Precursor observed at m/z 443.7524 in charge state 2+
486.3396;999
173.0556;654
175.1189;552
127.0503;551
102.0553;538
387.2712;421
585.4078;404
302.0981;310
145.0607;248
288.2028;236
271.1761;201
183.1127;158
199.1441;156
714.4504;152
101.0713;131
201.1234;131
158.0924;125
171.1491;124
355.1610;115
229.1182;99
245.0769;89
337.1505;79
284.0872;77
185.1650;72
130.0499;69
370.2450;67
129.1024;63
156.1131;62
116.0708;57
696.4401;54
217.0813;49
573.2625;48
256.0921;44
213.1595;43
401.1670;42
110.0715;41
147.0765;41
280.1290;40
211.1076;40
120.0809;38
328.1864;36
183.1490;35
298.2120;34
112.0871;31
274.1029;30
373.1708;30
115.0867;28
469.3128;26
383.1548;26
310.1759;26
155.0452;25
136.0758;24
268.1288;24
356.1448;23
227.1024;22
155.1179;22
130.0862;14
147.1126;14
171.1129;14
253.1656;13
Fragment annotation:
imm. E 102.0553
imm. R-NH3 112.0871
a(2) 145.0607
b(2)-H2O 155.0452
y(1)-NH3 158.0924
internal VV-CO 171.1491
b(2) 173.0556
y(1) 175.1189
internal VL-CO 185.1650
internal VV 199.1441
internal EV-CO 201.1234
internal EV-H2O 211.1076
internal VL 213.1595
internal DE-CO 217.0813
internal EV 229.1182
internal DE 245.0769
y(2)-NH3 271.1761
a(3) 274.1029
b(3)-H2O 284.0872
y(2) 288.2028
internal VVV 298.2120
b(3) 302.0981
internal EVV-H2O 310.1759
internal EVV 328.1864
y(3)-NH3 370.2450
a(4) 373.1708
b(4)-H2O 383.1548
y(3) 387.2712
b(4) 401.1670
y(4)-NH3 469.3128
y(4) 486.3396
y(5) 585.4078
y(6)-H2O 696.4401
y(6) 714.4504
Candidates, best first:
  GDEVVVLR (confidence 99%)
Mods: none | Chemical formula: C38H67N11O13 | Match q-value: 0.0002 | Protein's organism: Synechococcus elongatus | Residues the ladder does not order: G1-D2

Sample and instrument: Sample: Synechococcus elongatus PCC 7942 = FACHB-805. The study examines how thylakoid membranes and photosynthetic complexes are formed in the cyanobacterium Synechococcus elongatus PCC 7942. Thylakoid biogenesis was modulated by light: cultures were grown 14 days under growth light or high light, then the high-light culture was moved to low light for 5 days. Thylakoid membrane proteomes were compared across these stages by label-free quantification. Experimental condition: strain: PCC 7942; material: isolated thylakoid membranes; genotype: wild type; medium: BG11; treatment: growth light (40 µmol photons m-2 s-1); time: 14 days. Digestion protease: trypsin. Data acquired on Q Exactive.